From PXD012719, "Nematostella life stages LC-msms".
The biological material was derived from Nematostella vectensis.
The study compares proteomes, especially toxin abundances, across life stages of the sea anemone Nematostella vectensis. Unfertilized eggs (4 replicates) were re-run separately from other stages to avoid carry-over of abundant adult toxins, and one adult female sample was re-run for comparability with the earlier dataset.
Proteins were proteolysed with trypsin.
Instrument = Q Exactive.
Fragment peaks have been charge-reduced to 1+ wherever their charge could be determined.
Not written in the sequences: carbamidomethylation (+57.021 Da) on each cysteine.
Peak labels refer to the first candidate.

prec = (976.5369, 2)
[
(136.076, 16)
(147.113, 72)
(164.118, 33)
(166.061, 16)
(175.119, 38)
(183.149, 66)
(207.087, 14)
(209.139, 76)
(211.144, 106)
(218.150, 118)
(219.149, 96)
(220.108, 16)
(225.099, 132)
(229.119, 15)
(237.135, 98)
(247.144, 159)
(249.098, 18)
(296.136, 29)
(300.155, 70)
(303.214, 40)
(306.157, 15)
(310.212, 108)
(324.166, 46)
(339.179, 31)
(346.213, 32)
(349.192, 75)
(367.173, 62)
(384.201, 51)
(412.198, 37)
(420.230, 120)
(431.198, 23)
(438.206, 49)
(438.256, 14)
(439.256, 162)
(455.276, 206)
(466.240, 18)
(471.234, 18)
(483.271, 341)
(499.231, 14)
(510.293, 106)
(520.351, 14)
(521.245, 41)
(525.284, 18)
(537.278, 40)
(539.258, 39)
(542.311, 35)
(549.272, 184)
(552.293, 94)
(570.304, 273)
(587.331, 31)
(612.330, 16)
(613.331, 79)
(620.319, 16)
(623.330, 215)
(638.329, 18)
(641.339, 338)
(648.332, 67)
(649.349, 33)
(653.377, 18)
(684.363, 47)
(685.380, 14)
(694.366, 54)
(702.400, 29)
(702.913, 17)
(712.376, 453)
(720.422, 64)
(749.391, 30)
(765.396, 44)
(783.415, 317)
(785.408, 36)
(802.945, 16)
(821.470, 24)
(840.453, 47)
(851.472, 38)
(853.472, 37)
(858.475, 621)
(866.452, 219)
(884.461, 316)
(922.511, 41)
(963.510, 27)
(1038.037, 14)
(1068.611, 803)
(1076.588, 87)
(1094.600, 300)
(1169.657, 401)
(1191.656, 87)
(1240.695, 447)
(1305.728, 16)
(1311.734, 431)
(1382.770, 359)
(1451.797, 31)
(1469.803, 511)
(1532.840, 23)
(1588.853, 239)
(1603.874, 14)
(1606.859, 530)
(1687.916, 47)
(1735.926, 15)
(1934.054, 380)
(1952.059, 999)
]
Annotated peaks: 147.113 (y_1) | 183.149 (internal-PI-CO) | 207.087 (internal-HS-H2O) | 209.139 (internal-VH-CO) | 211.144 (internal-PI) | 218.150 (y_2) | 219.149 (a_2) | 225.099 (internal-HS) | 229.119 (internal-VE) | 237.135 (internal-VH) | 247.144 (b_2) | 296.136 (internal-HSA) | 300.155 (internal-VEA) | 306.157 (internal-VHS-H2O) | 310.212 (internal-PLV) | 324.166 (internal-VHS) | 346.213 (b_3) | 349.192 (y_3) | 367.173 (internal-HSAA) | 384.201 (internal-FVH) | 420.230 (y_4) | 431.198 (internal-VEAM) | 439.256 (internal-PLVE) | 455.276 (a_4) | 471.234 (internal-FVHS) | 483.271 (b_4) | 510.293 (internal-PLVEA) | 520.351 (internal-PIPLV) | 542.311 (a_5) | 549.272 (y_5) | 552.293 (b_5-H2O) | 570.304 (b_5) | 587.331 (b_12-H2O^2) | 623.330 (b_6-H2O) | 641.339 (b_6) | 648.332 (y_6) | 694.366 (b_7-H2O) | 702.400 (b_14^2) | 712.376 (b_7) | 765.396 (b_8-H2O) | 783.415 (b_8) | 853.472 (y_17^2) | 858.475 (y_8) | 866.452 (b_9-H2O) | 884.461 (b_9) | 963.510 (b_10-H2O) | 1068.611 (y_10) | 1076.588 (b_11-H2O) | 1094.600 (b_11) | 1169.657 (y_11) | 1191.656 (b_12) | 1240.695 (y_12) | 1311.734 (y_13) | 1382.770 (y_14) | 1451.797 (y_15-H2O) | 1469.803 (y_15) | 1532.840 (b_15) | 1588.853 (y_16-H2O) | 1603.874 (b_16) | 1606.859 (y_16) | 1687.916 (y_17-H2O) | 1952.059 (precursor)
Proposed peptides:
  VFVHSAAATPIPLVEAMAK (near certain, 99%)
Mods: none; Calculated monoisotopic mass: 1951.0601 Da; Explained intensity: 88%; Protein match: Uncharacterized protein (NEMVEDRAFT_v1g237598, A7SYK6); Location: 75-93; Observed mass: 1951.059 Da